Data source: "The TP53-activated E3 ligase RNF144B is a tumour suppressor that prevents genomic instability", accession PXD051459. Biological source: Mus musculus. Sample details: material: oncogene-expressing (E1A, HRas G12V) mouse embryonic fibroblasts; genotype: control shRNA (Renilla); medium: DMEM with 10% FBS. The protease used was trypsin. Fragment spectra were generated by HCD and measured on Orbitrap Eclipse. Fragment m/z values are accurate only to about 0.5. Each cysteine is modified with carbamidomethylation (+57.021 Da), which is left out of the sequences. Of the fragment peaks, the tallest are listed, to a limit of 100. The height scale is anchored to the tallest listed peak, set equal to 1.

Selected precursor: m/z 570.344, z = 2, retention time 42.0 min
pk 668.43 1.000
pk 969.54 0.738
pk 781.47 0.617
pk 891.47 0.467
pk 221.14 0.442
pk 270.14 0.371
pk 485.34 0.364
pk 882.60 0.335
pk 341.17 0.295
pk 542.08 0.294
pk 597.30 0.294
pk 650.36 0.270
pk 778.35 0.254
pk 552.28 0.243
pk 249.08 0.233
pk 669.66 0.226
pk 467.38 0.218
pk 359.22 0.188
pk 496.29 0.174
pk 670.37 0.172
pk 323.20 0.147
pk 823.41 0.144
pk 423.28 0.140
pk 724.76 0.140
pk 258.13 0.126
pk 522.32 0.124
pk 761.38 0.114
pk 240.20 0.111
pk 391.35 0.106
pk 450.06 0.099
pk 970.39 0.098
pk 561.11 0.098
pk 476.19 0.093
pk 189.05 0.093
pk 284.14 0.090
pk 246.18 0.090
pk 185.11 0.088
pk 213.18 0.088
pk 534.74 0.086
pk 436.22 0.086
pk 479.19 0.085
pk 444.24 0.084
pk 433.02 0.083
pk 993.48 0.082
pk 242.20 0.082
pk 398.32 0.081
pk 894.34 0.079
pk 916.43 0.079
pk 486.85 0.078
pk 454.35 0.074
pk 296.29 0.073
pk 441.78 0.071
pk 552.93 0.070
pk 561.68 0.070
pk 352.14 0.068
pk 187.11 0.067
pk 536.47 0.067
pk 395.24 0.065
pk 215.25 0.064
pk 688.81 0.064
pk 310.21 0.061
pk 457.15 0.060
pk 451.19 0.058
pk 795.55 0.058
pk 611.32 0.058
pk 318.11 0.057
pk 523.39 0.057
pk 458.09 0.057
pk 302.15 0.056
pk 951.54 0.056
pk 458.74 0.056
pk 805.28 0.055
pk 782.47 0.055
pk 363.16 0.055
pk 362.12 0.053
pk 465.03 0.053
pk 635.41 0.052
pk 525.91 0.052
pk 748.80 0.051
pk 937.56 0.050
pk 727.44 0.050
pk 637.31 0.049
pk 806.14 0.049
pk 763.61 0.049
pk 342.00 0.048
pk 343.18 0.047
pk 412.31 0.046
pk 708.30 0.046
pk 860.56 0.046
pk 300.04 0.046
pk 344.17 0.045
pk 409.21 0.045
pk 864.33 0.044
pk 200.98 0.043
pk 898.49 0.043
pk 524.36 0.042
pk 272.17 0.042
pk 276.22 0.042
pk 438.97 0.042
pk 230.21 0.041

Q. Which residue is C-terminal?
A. K, that is, lysine.

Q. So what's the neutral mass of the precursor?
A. Taking the proton mass 1.00728 off the m/z and then multiplying by 2 gives 1138.673 Da.

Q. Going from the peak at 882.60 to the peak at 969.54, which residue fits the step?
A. The gap equals 86.94 and corresponds to serine (S), which has a residue mass of 87.03.

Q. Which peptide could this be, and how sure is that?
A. {"GLSTIATHLVK": "almost certain, 99%"}

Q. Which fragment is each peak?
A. a(3) at 230.21; b(3)-H2O at 240.20; y(2) at 246.18; b(3) at 258.13; b(4)-H2O at 341.17; b(4) or y(3) at 359.22; y(7)++ or b(8)++ at 391.35; a(5) at 444.24; y(9)++ at 485.34; y(4) at 496.29; y(10)++ at 542.08; y(5) at 597.30; y(6)-H2O at 650.36; y(6) at 668.43; y(7) at 781.47; y(7) isotope at 782.47; y(8) at 882.60; y(9)-H2O at 951.54; y(9) at 969.54; y(9) isotope at 970.39; b(10) at 993.48

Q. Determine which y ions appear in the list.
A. y2, y4, y5, y6, y7, y8, y9 and y10.

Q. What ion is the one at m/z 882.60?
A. The ion observed at m/z 882.60 is y(8). It represents the last 8 residues (TIATHLVK), charge 1+.

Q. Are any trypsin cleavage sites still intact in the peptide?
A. None present.

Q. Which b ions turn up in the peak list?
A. b3 and b10.